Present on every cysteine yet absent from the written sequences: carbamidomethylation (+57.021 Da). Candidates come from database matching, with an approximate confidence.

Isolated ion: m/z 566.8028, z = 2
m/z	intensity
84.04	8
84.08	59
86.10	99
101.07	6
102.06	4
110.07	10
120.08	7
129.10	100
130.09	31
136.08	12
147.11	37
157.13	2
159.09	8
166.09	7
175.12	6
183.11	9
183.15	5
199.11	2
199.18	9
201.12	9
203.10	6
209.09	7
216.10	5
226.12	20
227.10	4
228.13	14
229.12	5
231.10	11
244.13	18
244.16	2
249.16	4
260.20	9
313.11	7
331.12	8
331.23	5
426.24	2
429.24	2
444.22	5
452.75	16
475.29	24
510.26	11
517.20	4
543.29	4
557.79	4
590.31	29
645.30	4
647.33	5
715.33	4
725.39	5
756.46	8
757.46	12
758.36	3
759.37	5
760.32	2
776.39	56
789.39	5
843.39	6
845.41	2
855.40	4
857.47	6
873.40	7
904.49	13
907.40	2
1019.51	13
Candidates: {"IDKWDGSAIK": "99%"}
Mass error: -1.2 ppm
Intensity explained: 71%
Backbone bonds with an ion: 9 of 9
From protein: Signal peptidase complex subunit 2 (MEDL_27263, A0A8S3RX54)
Position in protein: 13-22
Taxon: Mytilus edulis
Order taken from the database: none
Annotated peaks: 129.10 y1-H2O, 86.10 imm L/I, 84.08 imm K-NH3, 776.39 y7, 147.11 y1, 130.09 y1-NH3, 590.31 y6, 475.29 y5, 244.13 int DK, 452.75 y8++, 904.49 y8, 1019.51 y9, 510.26 y9++, 201.12 a2, 260.20 y2, 159.09 imm W, 331.12 int DGSA, 873.40 b8, 229.12 b2, 759.37 y7-NH3, 216.10 int GSA, 331.23 y3, 715.33 b6, 543.29 b4, 855.40 b8-H2O, 845.41 a8

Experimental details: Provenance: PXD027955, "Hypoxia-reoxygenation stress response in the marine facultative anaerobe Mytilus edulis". Derived from Mytilus edulis. Proteins were digested with trypsin. What were the spectra measured on? Q Exactive.